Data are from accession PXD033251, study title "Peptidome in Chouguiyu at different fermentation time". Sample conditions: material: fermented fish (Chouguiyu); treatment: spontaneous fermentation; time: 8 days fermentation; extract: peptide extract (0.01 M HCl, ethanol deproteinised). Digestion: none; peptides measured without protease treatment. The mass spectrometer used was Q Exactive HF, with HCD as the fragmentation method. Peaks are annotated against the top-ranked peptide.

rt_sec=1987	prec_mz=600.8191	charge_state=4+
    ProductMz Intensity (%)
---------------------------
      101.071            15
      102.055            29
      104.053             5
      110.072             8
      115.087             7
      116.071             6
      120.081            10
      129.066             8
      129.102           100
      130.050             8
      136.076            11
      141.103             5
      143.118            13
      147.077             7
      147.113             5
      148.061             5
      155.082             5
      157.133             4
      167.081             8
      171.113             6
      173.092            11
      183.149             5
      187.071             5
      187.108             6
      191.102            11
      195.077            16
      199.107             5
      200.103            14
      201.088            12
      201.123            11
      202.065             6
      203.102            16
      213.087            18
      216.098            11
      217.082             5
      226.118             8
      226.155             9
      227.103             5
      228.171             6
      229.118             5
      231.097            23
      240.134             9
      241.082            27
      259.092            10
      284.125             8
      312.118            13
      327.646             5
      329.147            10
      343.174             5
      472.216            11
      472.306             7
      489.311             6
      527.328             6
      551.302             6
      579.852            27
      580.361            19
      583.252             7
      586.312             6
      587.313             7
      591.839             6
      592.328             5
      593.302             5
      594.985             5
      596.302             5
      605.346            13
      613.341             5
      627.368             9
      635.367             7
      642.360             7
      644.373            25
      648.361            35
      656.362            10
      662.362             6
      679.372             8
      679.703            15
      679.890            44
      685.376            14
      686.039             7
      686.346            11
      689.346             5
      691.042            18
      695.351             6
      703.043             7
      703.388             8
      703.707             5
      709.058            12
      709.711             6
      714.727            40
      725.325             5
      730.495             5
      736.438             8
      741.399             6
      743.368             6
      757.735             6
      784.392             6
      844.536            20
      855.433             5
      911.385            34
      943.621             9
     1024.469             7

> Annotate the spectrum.
* 101.071 = immonium Q
* 102.055 = a_1
* 231.097 = a_2
* 241.082 = b_2-H2O
* 259.092 = b_2
* 312.118 = b_3-H2O
* 329.147 = EAQ internal
* 343.174 = RAD internal
* 472.216 = ERAD internal
* 472.306 = y_8++
* 489.311 = y_4
* 527.328 = y_9-H2O++
* 579.852 = y_10++
* 605.346 = y_16+++
* 635.367 = y_11-H2O++
* 644.373 = y_11++
* 648.361 = y_17+++
* 679.890 = y_12++
* 691.042 = y_18+++
* 714.727 = y_19+++
* 725.325 = b_6-H2O
* 730.495 = y_6
* 736.438 = y_13++
* 757.735 = y_20+++
* 844.536 = y_7
* 911.385 = b_8-H2O
* 1024.469 = b_9-H2O

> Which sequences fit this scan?
EEAQERADIAESQVNKLRVKS, almost certain, 99%

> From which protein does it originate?
Fast skeletal muscle myosin heavy chain isoform 2 (G0YU49), residues 1907 to 1927 (other genes whose proteins hold it: 2).